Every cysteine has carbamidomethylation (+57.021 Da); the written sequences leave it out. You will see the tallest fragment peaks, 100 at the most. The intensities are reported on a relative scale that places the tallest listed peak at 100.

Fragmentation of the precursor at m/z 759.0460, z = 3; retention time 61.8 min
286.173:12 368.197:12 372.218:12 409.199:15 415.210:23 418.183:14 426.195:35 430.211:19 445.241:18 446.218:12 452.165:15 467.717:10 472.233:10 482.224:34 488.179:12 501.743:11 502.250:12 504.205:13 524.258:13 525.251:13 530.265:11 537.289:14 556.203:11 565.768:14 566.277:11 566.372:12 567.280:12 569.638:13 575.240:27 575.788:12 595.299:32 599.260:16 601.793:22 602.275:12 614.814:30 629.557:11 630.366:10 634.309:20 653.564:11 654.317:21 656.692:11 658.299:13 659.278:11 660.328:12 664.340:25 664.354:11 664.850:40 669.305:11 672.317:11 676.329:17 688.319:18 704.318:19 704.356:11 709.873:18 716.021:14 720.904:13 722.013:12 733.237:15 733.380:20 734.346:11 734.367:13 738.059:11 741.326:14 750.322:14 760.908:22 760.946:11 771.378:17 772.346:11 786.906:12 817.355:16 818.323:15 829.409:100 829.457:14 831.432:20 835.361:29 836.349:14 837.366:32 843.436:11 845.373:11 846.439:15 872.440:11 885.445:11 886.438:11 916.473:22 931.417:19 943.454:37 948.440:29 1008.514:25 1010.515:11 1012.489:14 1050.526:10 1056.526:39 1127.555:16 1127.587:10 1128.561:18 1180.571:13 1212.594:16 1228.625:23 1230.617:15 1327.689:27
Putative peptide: LM[Oxidation]NESLMLVTALNPHIGYDK
Certainty: 60%
Alternatives: LMNESLM[Oxidation]LVTALNPHIGYDK, probability 35%
The site of the modification is ambiguous.
Measured neutral mass: 2274.116 Da
Labelled peaks (top candidate):
- 482.22: y4
- 595.30: y5
- 829.41: y7
- 415.21: y7(2+)
- 943.45: y8
- 472.23: y8(2+)
- 1127.59: y10
- 1228.63: y11
- 614.81: y11(2+)
- 1327.69: y12
- 664.35: y12(2+)
- 720.90: y13(2+)
- 504.21: b4
- 704.32: b6
- 835.36: b7
- 948.44: b8
- 817.36: b7-18
- 818.32: b7-17
- 931.42: b8-17
- 1056.53: b19-17(2+)
- 676.33: a6
- 286.17: internal TAL
- 445.24: internal SLML

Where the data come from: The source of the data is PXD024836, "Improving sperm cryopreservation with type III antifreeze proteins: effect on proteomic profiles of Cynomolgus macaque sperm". The sample: organism: Macaca fascicularis; material: sperm. Proteins were subjected to digestion with trypsin. The mass spectrometer was timsTOF Pro.